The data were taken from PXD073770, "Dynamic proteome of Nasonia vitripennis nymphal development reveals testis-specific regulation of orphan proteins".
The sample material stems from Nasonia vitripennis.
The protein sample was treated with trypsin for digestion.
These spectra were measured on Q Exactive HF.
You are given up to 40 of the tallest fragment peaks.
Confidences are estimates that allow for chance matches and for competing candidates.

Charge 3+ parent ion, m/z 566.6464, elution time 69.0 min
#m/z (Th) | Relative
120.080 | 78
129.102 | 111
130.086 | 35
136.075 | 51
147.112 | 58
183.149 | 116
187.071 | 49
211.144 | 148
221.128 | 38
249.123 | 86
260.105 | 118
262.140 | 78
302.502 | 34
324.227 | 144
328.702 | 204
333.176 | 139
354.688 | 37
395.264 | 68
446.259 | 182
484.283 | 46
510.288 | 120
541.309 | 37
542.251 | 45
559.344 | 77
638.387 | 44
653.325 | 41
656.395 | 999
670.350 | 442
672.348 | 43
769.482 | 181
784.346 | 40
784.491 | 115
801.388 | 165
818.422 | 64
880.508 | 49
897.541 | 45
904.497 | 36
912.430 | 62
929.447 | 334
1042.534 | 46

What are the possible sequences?
KQGGLGEMQIPLLADK
Chance of being right: 99%

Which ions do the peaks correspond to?
656.395 is y6, 670.350 is b7, 929.447 is b9, 328.702 is y6^2, 446.259 is y4, 769.482 is y7, 801.388 is b8, 211.144 is int IP, 324.227 is int IPL, 333.176 is y3, 510.288 is int PLLAD, 260.105 is int MQ, 183.149 is int IP-CO, 129.102 is y1-H2O, 262.140 is y2, 120.080 is b2-H2O^2, 559.344 is y5, 395.264 is int PLLA, 912.430 is b9-NH3, 147.112 is y1, 880.508 is y8-NH3, 187.071 is int GE, 484.283 is b5, 1042.534 is b10, 897.541 is y8, 638.387 is y6-H2O, 653.325 is b7-NH3, 541.309 is b6, 130.086 is y1-NH3

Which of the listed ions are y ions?
y1, y2, y3, y4, y5, y6, y7 and y8.

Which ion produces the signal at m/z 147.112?
The signal at m/z 147.112 corresponds to y1, namely the last residue (K), charge 1+.

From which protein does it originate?
thioredoxin-dependent peroxiredoxin (100116729, A0A7M7LLE0), residues 90 to 105.

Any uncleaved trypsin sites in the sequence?
Cleavage was missed after K1, for a total of 1.